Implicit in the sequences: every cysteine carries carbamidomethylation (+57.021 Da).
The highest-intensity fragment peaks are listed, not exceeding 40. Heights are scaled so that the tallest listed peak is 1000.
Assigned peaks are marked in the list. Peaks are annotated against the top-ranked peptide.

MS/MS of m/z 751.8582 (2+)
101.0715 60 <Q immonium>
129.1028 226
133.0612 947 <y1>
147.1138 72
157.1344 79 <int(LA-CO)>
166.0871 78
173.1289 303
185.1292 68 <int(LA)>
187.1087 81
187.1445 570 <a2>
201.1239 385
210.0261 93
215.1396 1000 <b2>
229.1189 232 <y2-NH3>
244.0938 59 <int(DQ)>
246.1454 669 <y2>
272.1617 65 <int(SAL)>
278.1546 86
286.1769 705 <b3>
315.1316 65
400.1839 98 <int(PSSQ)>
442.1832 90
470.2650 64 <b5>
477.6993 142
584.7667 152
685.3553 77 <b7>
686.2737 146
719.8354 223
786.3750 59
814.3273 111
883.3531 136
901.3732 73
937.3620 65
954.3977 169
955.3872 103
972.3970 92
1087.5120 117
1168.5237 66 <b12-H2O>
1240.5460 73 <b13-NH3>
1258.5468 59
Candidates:
1. TLAPSSQGNDQSALN: 90%
Modified residues: none | Chemical formula: C60H99N19O26 | Calculated monoisotopic mass: 1501.7009 Da | Precursor error: +0.7 ppm | Matched intensity: 61% | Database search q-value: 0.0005 | Measured neutral mass: 1501.702 Da | Residues whose order the peaks leave open: T1-L2, P4-S5, S6-Q7, G8-A13

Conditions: Organism: Marchantia polymorpha. Protease used: trypsin. Mass spectrometer: Q Exactive. Fragmentation method: HCD.